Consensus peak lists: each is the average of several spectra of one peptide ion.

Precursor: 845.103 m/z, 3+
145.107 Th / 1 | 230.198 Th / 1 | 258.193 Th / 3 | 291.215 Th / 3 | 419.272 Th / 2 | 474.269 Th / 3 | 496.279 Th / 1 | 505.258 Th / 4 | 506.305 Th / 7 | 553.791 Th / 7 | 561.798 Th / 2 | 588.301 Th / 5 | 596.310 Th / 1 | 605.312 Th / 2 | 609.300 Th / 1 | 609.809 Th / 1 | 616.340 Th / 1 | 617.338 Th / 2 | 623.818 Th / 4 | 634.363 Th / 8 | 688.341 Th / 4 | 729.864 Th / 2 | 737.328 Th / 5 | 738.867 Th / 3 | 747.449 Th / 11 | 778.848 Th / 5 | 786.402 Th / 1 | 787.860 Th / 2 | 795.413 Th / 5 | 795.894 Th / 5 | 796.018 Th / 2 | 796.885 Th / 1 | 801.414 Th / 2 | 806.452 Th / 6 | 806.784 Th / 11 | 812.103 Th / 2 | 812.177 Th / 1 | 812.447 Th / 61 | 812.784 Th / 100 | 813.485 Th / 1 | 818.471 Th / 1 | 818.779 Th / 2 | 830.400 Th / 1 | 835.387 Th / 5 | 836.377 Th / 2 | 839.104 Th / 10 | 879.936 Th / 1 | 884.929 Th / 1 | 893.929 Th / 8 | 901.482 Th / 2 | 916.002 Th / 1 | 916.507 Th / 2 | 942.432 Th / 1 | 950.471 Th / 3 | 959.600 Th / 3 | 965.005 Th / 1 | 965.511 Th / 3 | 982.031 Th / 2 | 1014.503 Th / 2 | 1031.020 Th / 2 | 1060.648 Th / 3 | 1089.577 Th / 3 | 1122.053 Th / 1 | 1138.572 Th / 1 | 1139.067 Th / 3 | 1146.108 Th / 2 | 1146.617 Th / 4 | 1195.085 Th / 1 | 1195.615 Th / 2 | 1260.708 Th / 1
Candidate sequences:
1) [+144.1021]-ISEMGGK[+144.1021]DS[+79.9663]AETLVLQSQK[+144.1021], probability 99%
Elemental formula: C96[13C]9H182N26[15N]3O38PS
Theoretical neutral mass: 2532.2872 Da
Stretches of unproven order: S2-E3, G5-K7, S9-E11, L13-V14
Peak assignments: 812.784 is precursor-98(3+) isotope; 812.447 is precursor-98(3+); 747.449 is y5; 839.104 is precursor-18(3+); 634.363 is y4; 893.929 is b14(2+); 553.791 is b8(2+); 506.305 is y3; 835.387 is b13-18(2+); 588.301 is b9-98(2+); 778.848 is b12-18(2+); 737.328 is b11(2+); 795.413 is b13-98(2+); 688.341 is b11-98(2+); 623.818 is b10-98(2+); 738.867 is b12-98(2+); 965.511 is b16-98(2+); 950.471 is b15(2+); 1060.648 is y8; 291.215 is y1; 258.193 is b1; 959.600 is y7; 474.269 is b3; 1014.503 is b16(2+); 787.860 is b12(2+); 605.312 is b4; 901.482 is b15-98(2+); 419.272 is y2; 617.338 is y4-17; 145.107 is whole tag; 1122.053 is b18(2+); 230.198 is a1; 884.929 is b14-18(2+); 496.279 is b7(2+); 965.005 is y15(2+)

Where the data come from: The sample under study is from Mus musculus. MS2 fragmentation method: HCD.